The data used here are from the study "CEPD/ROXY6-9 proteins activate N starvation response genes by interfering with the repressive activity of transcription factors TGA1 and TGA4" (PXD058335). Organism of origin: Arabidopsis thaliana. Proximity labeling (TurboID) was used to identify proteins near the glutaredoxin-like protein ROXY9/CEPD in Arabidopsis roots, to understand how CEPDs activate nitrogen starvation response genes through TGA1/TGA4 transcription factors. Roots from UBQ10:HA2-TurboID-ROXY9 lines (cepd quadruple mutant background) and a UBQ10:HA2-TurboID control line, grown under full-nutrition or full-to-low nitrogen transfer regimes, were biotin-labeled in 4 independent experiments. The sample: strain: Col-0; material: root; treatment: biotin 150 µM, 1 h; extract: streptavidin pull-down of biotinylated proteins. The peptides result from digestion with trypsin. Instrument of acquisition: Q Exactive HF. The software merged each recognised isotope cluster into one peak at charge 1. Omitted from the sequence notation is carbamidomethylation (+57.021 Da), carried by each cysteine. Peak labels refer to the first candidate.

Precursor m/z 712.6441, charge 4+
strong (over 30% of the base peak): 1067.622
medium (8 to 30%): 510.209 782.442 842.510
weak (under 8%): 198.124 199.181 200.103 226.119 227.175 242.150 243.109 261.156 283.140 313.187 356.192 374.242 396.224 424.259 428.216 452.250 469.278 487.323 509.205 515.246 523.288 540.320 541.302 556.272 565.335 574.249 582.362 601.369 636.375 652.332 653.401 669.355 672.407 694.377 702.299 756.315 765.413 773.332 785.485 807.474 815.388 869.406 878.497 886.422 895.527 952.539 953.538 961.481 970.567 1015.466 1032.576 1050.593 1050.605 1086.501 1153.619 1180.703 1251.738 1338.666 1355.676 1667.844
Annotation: 1067.622 y10 | 782.442 b7 | 842.510 y8 | 672.407 y6 | 765.413 b7-NH3 | 1180.703 y11 | 469.278 b4 | 226.119 internal-PQ | 582.362 b5 | 895.527 b8 | 653.401 b6 | 261.156 y2 | 1050.593 y10-NH3 | 970.567 y9 | 878.497 b8-NH3 | 199.181 a2 | 953.538 y9-NH3 | 1251.738 y12 | 356.192 internal-LNQ | 227.175 b2 | 601.369 y5 | 243.109 internal-NQ | 313.187 internal-QLA | 283.140 internal-PQG | 242.150 internal-QL | 785.485 y7 | 636.375 b6-NH3 | 1338.666 b13-NH3 | 428.216 internal-DLQA | 374.242 y3 | 1355.676 b13 | 565.335 b5-NH3 | 1667.844 b16 | 1153.619 b11 | 200.103 internal-QA | 198.124 internal-PQ-CO | 396.224 internal-LPQG | 952.539 b9 | 487.323 y4 | 452.250 b4-NH3
Assignment: LLNQLAEIGNSSDLQALPQGLANLLNK
Assignment confidence: 0.99
Mods: none
Elemental formula: C124H211N35O41
Calculated mass: 2846.5502 Da
Matched intensity: 78%
Backbone bonds with an ion: 20 of 26
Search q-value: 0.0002
Observed mass: 2846.547 Da
Residues the ladder does not order: N3-Q4, N10-S11, S12-D13, L14-Q15, N26-K27